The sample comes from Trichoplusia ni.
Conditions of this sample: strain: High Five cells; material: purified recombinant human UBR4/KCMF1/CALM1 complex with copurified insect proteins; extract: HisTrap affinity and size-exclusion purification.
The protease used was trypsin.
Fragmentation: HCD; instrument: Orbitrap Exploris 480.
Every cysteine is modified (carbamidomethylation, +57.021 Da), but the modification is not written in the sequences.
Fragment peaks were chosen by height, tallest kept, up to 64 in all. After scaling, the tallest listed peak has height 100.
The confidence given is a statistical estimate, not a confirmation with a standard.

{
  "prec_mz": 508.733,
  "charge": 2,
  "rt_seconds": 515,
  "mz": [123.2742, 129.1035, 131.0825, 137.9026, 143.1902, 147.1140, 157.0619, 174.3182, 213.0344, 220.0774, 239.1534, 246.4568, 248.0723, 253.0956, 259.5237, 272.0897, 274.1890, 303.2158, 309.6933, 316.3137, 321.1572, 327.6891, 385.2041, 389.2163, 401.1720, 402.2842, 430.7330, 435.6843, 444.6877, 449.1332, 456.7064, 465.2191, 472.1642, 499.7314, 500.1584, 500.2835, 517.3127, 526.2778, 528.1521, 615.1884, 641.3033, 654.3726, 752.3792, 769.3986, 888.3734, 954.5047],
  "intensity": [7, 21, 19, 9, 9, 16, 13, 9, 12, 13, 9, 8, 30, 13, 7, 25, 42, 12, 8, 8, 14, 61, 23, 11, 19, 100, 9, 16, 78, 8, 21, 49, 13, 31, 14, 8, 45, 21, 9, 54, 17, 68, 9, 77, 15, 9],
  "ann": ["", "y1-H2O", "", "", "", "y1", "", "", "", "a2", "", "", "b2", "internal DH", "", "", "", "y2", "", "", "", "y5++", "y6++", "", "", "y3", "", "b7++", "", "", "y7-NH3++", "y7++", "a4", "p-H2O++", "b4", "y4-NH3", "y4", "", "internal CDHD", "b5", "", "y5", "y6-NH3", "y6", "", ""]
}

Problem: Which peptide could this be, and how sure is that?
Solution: SCDHDVRK
Probability correct: 99%

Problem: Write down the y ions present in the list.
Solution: y1, y2, y3, y4, y5, y6 and y7.

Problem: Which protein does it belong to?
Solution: 28S ribosomal protein S22, mitochondrial (LOC113491756, A0A7E5V8U9), residues 164 to 171.

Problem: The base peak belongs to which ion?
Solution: For m/z 402.2842, the assignment is y3: the last 3 residues (VRK), charge 1+.